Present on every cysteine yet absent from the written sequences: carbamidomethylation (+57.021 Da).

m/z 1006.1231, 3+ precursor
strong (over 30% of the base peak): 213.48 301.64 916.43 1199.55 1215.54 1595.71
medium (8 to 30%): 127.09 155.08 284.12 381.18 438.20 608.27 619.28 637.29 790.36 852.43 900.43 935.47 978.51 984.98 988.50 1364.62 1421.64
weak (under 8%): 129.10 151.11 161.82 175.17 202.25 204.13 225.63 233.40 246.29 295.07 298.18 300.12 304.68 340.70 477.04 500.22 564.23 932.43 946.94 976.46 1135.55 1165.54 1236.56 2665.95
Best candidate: GPPGPSGSP[+15.9949]GPQGFQGPPGEP[+15.9949]GEP[+15.9949]GASGAMGPR
Match probability: 0.25
Other contenders: GPPGPSGSP[+15.9949]GPQGFQGPPGEP[+15.9949]GEPGASGAM[+15.9949]GPR (0.10); something else (0.65)
The fragments leave the site open.
Neutral mass: 3015.347 Da
Annotation, taking the likeliest candidate:
1215.54,y13
916.43,y10
1595.71,y17
381.18,PPGE internal
1421.64,b16
284.12,PGE internal
1364.62,b15
127.09,a2
608.27,y13²⁺
155.08,b2
619.28,b8-H2O
637.29,b8
300.12,GEP[+15.9949] internal
1236.56,b14

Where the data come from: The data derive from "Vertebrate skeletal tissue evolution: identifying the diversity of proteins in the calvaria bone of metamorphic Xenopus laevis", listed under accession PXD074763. The sample was sourced from Xenopus laevis. The sample: material: calvaria bone (frontoparietal); time: stage NF60 (metamorphic tadpole). Protease: trypsin. MS instrument: Q Exactive HF-X. Peaks come from MaxQuant's processed lists, in which most multiply charged fragments are given as 1+.